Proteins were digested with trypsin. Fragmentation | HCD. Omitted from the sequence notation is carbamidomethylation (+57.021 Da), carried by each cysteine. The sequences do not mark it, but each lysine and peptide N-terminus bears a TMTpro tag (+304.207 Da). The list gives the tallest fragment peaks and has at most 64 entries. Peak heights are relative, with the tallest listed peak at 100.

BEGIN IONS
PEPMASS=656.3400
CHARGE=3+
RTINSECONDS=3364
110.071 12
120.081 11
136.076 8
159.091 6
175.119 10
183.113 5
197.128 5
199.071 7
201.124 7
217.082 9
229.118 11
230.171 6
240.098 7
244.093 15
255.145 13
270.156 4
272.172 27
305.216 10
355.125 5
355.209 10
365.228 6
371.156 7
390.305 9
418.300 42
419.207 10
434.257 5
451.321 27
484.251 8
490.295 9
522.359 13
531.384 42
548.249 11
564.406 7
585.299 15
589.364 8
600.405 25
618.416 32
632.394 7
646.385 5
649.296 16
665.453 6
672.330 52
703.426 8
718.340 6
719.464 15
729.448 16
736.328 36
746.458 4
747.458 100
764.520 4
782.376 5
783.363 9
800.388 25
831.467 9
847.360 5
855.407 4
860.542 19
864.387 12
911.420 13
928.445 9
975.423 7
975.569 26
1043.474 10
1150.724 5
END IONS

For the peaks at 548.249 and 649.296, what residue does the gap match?
The gap amounts to 101.047; the matching residue is threonine (T) at residue mass 101.048.

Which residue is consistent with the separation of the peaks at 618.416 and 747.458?
The difference is 129.042, which corresponds to glutamate (E), residue mass 129.043.

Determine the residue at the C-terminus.
Arginine (R)

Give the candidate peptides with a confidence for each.
LLSELDQQSTEM(ox)PR (prob. 0.99)

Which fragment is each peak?
175.119 y1, 183.113 internal LS-H2O, 199.071 internal SE-H2O, 201.124 internal LS, 217.082 internal SE, 229.118 internal LD, 244.093 internal DQ, 255.145 y2-NH3, 272.172 y2, 305.216 cleaved tag, 355.209 y3-CH4SO, 390.305 a1, 418.300 b1, 419.207 y3, 484.251 y4-CH4SO, 531.384 b2, 548.249 y4, 585.299 y5-CH4SO, 600.405 b3-H2O, 618.416 b3, 649.296 y5, 672.330 y6-CH4SO, 719.464 a4, 729.448 b4-H2O, 736.328 y6, 747.458 b4, 800.388 y7-CH4SO, 847.360 y7-NH3, 860.542 b5, 864.387 y7, 928.445 y8-CH4SO, 975.423 y8-NH3, 975.569 b6, 1043.474 y9-CH4SO

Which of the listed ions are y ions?
y1, y2, y3, y4, y5, y6 and y7.

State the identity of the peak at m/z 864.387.
Assignment for m/z 864.387: y7, i.e. the last 7 residues (QSTEMPR), charge 1+.

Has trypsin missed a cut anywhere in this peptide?
The peptide contains none.